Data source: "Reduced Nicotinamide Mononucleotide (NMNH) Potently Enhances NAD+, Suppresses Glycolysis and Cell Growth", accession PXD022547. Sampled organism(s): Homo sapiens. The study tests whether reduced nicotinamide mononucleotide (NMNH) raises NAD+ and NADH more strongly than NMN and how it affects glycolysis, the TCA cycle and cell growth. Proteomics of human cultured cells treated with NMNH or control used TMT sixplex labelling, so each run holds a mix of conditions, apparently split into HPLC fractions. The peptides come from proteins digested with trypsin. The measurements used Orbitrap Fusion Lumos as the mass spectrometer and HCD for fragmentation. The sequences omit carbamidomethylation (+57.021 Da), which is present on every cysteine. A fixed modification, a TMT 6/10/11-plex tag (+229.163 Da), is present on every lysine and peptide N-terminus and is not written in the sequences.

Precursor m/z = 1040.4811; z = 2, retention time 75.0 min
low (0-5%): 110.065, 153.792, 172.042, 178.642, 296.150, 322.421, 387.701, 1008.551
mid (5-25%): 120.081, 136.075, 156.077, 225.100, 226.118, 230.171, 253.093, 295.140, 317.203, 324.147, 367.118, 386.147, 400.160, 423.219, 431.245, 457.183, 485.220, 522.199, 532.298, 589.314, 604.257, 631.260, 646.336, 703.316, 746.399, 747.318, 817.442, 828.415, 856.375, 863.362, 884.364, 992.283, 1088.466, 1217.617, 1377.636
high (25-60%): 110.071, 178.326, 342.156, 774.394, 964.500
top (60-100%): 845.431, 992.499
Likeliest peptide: SNTGGQAFPQCVFDHW
Certainty: 0.99
Mods: only the fixed ones
Monoisotopic mass: 2078.9471 Da
Bond coverage: 13 of 15
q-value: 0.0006
Protein match: Elongation factor 2 (EEF2, P13639)
Organism: Homo sapiens
Neutral mass: 2078.948 Da
Termini: one end was not made by the enzyme
Order not shown by the fragments: P9-Q10, H15-W16
What each peak is:
| m/z | ion |
|---|---|
| 992.499 | b8 |
| 845.431 | b7 |
| 774.394 | b6 |
| 110.071 | immonium H |
| 964.500 | a8 |
| 342.156 | y2 |
| 230.171 | whole tag |
| 253.093 | internal DH |
| 1088.466 | y8 |
| 746.399 | a6 |
| 747.318 | internal PQCVFD |
| 817.442 | a7 |
| 226.118 | internal PQ |
| 400.160 | internal FDH |
| 386.147 | internal PQC |
| 431.245 | b2 |
| 604.257 | y4 |
| 485.220 | internal PQCV |
| 646.336 | b5 |
| 457.183 | y3 |
| 589.314 | b4 |
| 1217.617 | b10 |
| 1377.636 | b11 |
| 532.298 | b3 |
| 324.147 | y2-H2O |
| 225.100 | internal DH-CO |
| 120.081 | immonium F |
| 317.203 | b1 |
| 703.316 | y5 |
| 522.199 | internal CVFD |